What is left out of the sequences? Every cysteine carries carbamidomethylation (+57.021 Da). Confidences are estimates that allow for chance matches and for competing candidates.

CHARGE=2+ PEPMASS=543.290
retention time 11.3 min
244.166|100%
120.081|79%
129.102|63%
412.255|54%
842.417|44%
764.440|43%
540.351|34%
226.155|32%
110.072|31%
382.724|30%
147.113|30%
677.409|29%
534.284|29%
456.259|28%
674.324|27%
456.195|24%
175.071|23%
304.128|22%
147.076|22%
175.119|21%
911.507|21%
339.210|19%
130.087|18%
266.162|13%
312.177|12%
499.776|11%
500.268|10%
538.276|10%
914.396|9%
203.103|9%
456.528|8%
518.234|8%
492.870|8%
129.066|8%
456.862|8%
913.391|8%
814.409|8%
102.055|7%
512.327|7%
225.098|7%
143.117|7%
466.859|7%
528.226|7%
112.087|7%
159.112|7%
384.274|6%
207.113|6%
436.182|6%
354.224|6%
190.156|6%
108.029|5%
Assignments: [(147.113, "y1"), (244.166, "y2"), (412.255, "y4"), (540.351, "y5"), (677.409, "y6"), (339.210, "y6(2+)"), (764.440, "y7"), (382.724, "y7(2+)"), (911.507, "y8"), (456.259, "y8(2+)"), (499.776, "y9(2+)"), (175.071, "b2"), (674.324, "b6"), (842.417, "b8"), (129.102, "y1-H2O"), (130.087, "y1-NH3"), (226.155, "y2-H2O"), (304.128, "b3-H2O"), (528.226, "b5-H2O"), (147.076, "a2"), (534.284, "parent-H2O(2+)"), (225.098, "internal SH"), (266.162, "internal HK"), (110.072, "immonium H"), (120.081, "immonium F")]
Suggested sequence: SSFSHKPAPK (0.99)
Chemical formula: C49H76N14O14
Share of listed intensity explained: 78%
Source protein: Zinc finger MYM-type protein 2 (ZMYM2, Q9UBW7)
Species: Homo sapiens
Measured neutral mass: 1084.565 Da

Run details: This sample is of Homo sapiens origin. Sample details: strain: SUP-B15; material: cells; extract: HLA class I bound peptides (immunoprecipitation); method: Q Exactive. Tandem mass spectra were obtained by HCD.